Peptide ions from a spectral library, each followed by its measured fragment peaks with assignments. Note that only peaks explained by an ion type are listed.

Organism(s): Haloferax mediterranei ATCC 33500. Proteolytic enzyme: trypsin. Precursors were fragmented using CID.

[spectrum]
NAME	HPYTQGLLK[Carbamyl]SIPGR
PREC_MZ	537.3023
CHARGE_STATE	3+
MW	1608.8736
| MZ | RA | annotation |
| :-: | :-: | :-: |
| 70.064 | 109 | imm P |
| 86.095 | 999 | imm L/I |
| 235.116 | 97 | b2 |
| 312.165 | 113 | y3-NH3 |
| 329.189 | 744 | y3 |
| 380.163 | 117 | b3-H2O |
| 442.276 | 255 | y4 |
| 529.306 | 408 | y5 |
| 575.806 | 112 | b10-H2O²⁺ |
| 584.799 | 102 | b10²⁺ |
| 683.389 | 156 | y6-NH3 |
| 684.303 | 389 | b6 |
| 700.413 | 191 | y6 |
| 779.388 | 89 | b7-H2O |
| 797.397 | 240 | b7 |
Confidence: fairly confident, 90%